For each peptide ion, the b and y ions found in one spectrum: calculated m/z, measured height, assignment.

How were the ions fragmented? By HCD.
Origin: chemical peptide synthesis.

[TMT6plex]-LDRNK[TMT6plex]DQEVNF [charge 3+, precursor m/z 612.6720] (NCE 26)
166.086 (42)[y(1)] 280.129 (83)[y(2)] 458.281 (83)[b(2)] 600.859 (1000)[b(6)++] 636.299 (125)[y(5)] 689.867 (208)[y(9)++]
729.409 (125)[b(8)++] 778.943 (125)[b(9)++] 835.965 (125)[b(10)++]

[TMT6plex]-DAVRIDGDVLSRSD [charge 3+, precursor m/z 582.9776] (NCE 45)
134.045 (70)[y(1)] 221.077 (120)[y(2)] 336.206 (200)[b(4)++] 345.197 (240)[b(1)] 377.178 (40)[y(3)] 392.748 (30)[b(5)++]
416.234 (480)[b(2)] 450.261 (320)[b(6)++] 464.210 (130)[y(4)] 478.772 (60)[b(7)++] 515.303 (280)[b(3)] 536.285 (1000)[b(8)++]
577.294 (160)[y(5)] 585.819 (150)[b(9)++] 642.361 (60)[b(10)++] 676.362 (310)[y(6)] 685.878 (30)[b(11)++] 701.868 (80)[y(13)++]
791.389 (40)[y(7)] 848.411 (240)[y(8)] 963.438 (90)[y(9)] 1071.563 (40)[b(8)] 1076.522 (40)[y(10)]

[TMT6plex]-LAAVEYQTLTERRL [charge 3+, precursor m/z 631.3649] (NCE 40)
132.102 (30)[y(1)] 222.656 (290)[y(3)++] 288.203 (90)[y(2)] 337.701 (30)[y(5)++] 343.254 (250)[b(1)] 414.291 (300)[b(2)]
444.304 (90)[y(3)] 444.767 (40)[y(7)++] 485.328 (870)[b(3)] 584.397 (730)[b(4)] 590.328 (170)[y(9)++] 674.394 (60)[y(5)]
704.383 (30)[y(11)++] 713.440 (1000)[b(5)] 739.902 (40)[y(12)++] 775.420 (150)[y(13)++] 787.478 (30)[y(6)] 802.946 (50)[b(12)++]
876.503 (160)[b(6)] 888.526 (50)[y(7)] 1004.561 (50)[b(7)] 1105.609 (40)[b(8)]

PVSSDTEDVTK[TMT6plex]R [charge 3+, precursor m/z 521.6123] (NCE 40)
175.119 (290)[y(1)] 197.128 (220)[b(2)] 266.692 (20)[y(2)++] 284.160 (50)[b(3)] 317.216 (40)[y(3)++] 366.750 (550)[y(4)++]
424.264 (160)[y(5)++] 488.785 (40)[y(6)++] 539.309 (570)[y(7)++] 596.822 (90)[y(8)++] 633.424 (40)[y(3)] 640.338 (220)[y(9)++]
683.854 (1000)[y(10)++] 732.493 (50)[y(4)] 733.388 (290)[y(11)++] 847.520 (60)[y(5)] 976.562 (50)[y(6)] 1077.610 (40)[y(7)]
1279.669 (10)[y(9)] 1366.701 (10)[y(10)]

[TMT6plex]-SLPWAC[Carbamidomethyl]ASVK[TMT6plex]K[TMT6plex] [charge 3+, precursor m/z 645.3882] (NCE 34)
317.202 (570)[b(1)] 367.270 (90)[y(2)++] 376.276 (320)[y(1)] 416.805 (110)[y(3)++] 430.286 (940)[b(2)] 460.321 (200)[y(4)++]
495.839 (130)[y(5)++] 527.339 (30)[b(3)] 575.855 (210)[y(6)++] 611.373 (250)[y(7)++] 704.413 (110)[y(8)++] 713.418 (90)[b(4)]
733.534 (100)[y(2)] 752.939 (1000)[y(9)++] 779.944 (100)[b(10)++] 784.456 (100)[b(5)] 809.481 (140)[y(10)++] 832.602 (40)[y(3)]
919.634 (70)[y(4)] 944.486 (20)[b(6)] 990.671 (40)[y(5)] 1015.523 (20)[b(7)] 1102.555 (20)[b(8)] 1150.702 (30)[y(6)]
1221.739 (30)[y(7)]

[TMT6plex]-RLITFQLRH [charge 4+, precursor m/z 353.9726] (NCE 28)
156.077 (610)[y(1)] 193.639 (110)[b(1)++] 213.135 (40)[y(3)++] 250.181 (70)[b(2)++] 306.723 (300)[b(3)++] 312.178 (260)[y(2)]
350.698 (50)[y(5)++] 357.247 (1000)[b(4)++] 386.271 (20)[b(1)] 401.222 (50)[y(6)++] 419.938 (310)[b(8)+++] 425.262 (520)[y(3)]
430.781 (450)[b(5)++] 494.811 (360)[b(6)++] 499.355 (10)[b(2)] 551.353 (140)[b(7)++] 553.320 (260)[y(4)] 612.439 (20)[b(3)]
700.389 (50)[y(5)] 713.487 (70)[b(4)] 801.437 (40)[y(6)] 860.556 (40)[b(5)] 988.614 (30)[b(6)]

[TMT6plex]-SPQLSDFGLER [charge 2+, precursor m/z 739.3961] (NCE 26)
175.119 (270)[y(1)] 304.162 (20)[y(2)] 317.202 (610)[b(1)] 474.267 (30)[y(4)] 542.314 (70)[b(3)] 581.299 (130)[y(10)++]
621.336 (1000)[y(5)] 655.398 (70)[b(4)] 736.362 (40)[y(6)] 742.430 (40)[b(5)] 823.394 (70)[y(7)] 857.457 (880)[b(6)]
936.479 (70)[y(8)] 1004.525 (60)[b(7)] 1061.547 (130)[b(8)] 1064.537 (30)[y(9)] 1161.590 (640)[y(10)] 1174.631 (80)[b(9)]
1303.673 (190)[b(10)]

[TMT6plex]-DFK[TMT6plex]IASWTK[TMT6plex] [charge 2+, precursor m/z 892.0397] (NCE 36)
345.197 (190)[b(1)] 376.276 (360)[y(1)] 477.323 (250)[y(2)] 492.266 (50)[b(2)] 517.326 (30)[b(5)++] 560.842 (60)[b(6)++]
646.411 (80)[y(7)++] 653.882 (20)[b(7)++] 663.403 (140)[y(3)] 704.405 (40)[b(8)++] 719.945 (1000)[y(8)++] 750.435 (260)[y(4)]
821.472 (370)[y(5)] 849.523 (390)[b(3)] 934.556 (270)[y(6)] 962.608 (300)[b(4)] 1033.645 (240)[b(5)] 1120.677 (150)[b(6)]
1306.756 (100)[b(7)] 1407.804 (80)[b(8)] 1438.882 (90)[y(8)]